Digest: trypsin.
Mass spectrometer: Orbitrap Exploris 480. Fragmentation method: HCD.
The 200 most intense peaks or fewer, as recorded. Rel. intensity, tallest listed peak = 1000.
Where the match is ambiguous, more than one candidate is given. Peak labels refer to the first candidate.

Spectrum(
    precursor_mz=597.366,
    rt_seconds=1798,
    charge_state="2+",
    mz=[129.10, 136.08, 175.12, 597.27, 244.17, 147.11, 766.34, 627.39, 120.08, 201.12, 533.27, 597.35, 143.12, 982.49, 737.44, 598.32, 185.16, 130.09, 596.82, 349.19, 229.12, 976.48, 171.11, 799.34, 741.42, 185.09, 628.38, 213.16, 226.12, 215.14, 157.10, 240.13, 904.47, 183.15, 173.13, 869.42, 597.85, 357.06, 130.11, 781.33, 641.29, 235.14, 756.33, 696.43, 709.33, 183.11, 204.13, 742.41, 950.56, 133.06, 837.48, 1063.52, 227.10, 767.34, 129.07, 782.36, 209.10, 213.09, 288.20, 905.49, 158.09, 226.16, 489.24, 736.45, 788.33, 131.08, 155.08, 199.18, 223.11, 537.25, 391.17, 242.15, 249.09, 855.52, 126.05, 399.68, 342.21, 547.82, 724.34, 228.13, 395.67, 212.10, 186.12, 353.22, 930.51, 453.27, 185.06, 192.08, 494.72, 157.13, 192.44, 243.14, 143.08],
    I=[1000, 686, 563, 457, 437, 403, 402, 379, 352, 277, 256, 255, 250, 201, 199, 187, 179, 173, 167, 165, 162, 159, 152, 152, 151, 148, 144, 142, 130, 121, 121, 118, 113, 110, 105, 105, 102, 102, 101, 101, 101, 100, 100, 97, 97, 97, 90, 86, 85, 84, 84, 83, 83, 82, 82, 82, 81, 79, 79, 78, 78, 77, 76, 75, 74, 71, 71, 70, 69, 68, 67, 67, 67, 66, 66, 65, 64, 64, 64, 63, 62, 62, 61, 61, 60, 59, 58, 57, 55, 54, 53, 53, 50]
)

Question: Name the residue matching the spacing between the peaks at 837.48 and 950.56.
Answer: It works out to 113.08, which fits leucine or isoleucine (L/I) (residue mass 113.08).

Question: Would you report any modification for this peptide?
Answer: No.

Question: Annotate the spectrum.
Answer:
- 147.11: y1 +K
- 244.17: y2 +P
- 696.43: y6
- 547.82: y10^2
- 157.10: b2 +VG
- 837.48: b8
- 950.56: b9 +L
- 130.09: y1-NH3
- 226.16: y2-H2O
- 129.10: a2
- 342.21: internal-VNK
- 453.27: internal-PELL
- 130.11: a2 13C

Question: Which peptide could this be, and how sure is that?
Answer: VGVNKPELLPK
Probability: 0.98
Close rivals: none